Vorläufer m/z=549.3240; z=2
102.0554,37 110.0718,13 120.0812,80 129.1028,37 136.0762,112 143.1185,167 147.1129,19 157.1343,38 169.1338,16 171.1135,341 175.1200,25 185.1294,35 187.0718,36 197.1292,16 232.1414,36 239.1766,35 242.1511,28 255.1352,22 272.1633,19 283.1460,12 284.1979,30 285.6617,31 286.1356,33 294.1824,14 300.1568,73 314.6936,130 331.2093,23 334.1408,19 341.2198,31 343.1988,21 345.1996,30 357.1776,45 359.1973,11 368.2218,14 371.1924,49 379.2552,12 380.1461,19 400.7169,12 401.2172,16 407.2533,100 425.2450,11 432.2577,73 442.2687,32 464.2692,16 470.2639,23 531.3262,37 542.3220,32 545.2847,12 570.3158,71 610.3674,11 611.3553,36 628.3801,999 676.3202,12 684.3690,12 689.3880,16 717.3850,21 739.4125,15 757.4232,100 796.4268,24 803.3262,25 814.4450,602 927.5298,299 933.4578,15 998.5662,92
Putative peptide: VALGEPVTVGR (confident, 99%)
Elemental formula: C48H84N14O15; Mass error: +8.5 ppm; Intensity explained: 78%; Cleavages seen: 10 of 10; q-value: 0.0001; Source protein: NADPH-dependent glutamate synthase beta chain (SAMN02745219_00786, A0A1M6CWT1)
Ion assignments: 175.1200 y_1; 232.1414 y_2; 331.2093 y_3; 432.2577 y_4; 531.3262 y_5; 628.3801 y_6; 314.6936 y_6 2+; 757.4232 y_7; 814.4450 y_8; 927.5298 y_9; 464.2692 y_9 2+; 998.5662 y_10; 171.1135 b_2; 284.1979 b_3; 341.2198 b_4; 470.2639 b_5; 610.3674 y_6-H2O; 611.3553 y_6-NH3; 739.4125 y_7-H2O; 796.4268 y_8-H2O; 143.1185 a_2; 442.2687 a_5; 157.1343 AL-CO internal; 169.1338 PV-CO internal; 185.1294 AL internal; 187.0718 GE internal; 197.1292 PV internal; 242.1511 ALG internal; 300.1568 LGE internal; 371.1924 ALGE internal; 102.0554 immonium E

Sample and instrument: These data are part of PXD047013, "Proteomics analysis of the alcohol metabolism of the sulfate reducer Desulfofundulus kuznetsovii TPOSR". This sample is of Desulfofundulus sp. TPOSR origin. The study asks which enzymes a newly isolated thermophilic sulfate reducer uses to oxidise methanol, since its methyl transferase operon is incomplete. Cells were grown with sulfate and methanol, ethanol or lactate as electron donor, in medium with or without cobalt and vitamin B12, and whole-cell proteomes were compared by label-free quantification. Sample details: strain: TPOSR (DSM 110707); genome: GCF_011393055.1; material: cells; treatment: lactate (20 mM) as electron donor; time: mid-exponential phase. The digestion used trypsin. Mass spectrometer Orbitrap Exploris 480, fragmentation HCD.